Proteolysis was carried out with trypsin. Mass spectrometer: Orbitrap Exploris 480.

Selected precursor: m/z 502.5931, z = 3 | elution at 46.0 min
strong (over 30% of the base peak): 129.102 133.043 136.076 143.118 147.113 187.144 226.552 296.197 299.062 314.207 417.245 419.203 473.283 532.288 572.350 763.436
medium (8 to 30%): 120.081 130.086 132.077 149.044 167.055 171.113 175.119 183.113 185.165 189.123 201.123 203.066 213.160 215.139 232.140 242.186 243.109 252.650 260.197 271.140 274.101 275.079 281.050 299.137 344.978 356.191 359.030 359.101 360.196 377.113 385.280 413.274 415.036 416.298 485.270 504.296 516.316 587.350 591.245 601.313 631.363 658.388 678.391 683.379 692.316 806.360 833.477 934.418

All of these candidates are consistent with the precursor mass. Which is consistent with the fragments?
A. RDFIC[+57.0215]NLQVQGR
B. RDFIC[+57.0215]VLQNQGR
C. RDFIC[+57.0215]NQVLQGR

Candidate C.

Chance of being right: 99%
Marked peaks:
175.119,y1 +R
232.140,y2 +G
360.196,y3 +Q
473.283,y4 +L
572.350,y5 +V
419.203,b3 +RDF
532.288,b4 +I
692.316,b5 +C[+57.0215]
806.360,b6 +N
934.418,b7 +Q
683.379,y6-NH3
120.081,imm F
133.043,imm C(cam)